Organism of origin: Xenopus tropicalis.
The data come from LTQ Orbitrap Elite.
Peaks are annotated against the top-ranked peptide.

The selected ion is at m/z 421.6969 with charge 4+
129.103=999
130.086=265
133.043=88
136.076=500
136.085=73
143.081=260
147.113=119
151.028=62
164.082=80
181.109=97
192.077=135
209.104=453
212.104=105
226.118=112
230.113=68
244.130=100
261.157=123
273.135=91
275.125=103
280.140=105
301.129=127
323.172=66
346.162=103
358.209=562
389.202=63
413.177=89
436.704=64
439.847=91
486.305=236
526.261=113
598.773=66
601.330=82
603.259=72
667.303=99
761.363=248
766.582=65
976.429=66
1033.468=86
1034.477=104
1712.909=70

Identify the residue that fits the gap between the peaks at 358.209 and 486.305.
The spacing comes out at 128.096. That corresponds to lysine (K), residue mass 128.095.

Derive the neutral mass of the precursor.
1682.758 Da, calculated as (m/z − 1.00728) × 4.

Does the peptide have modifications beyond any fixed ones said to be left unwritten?
Yes, it has carbamidomethylation on C10.

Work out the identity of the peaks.
147.11 y1+ +K, 261.16 y2+ +N, 358.21 y3+ +P, 486.31 y4+ +K, 601.33 y5+ +D, 761.36 y6+ +C(cam), 1033.47 y9+ +GSQ, 598.77 y10++ +Y, 667.30 y11++ +H, 143.08 b2+ +AA, 129.10 y1-H2O+, 130.09 y1-NH3+, 244.13 y2-NH3+, 436.70 y7-NH3++, 181.11 internal AH-CO, 209.10 internal AH, 212.10 internal PN, 273.14 internal HY-CO, 275.13 internal HH, 280.14 internal AAH, 301.13 internal HY, 346.16 internal AHH, 133.04 immonium C(cam), 136.08 immonium Y, 1034.48 y9+ isotope

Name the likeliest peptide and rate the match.
AAAHHYGSQC(cam)DKPNK (confidence 99%)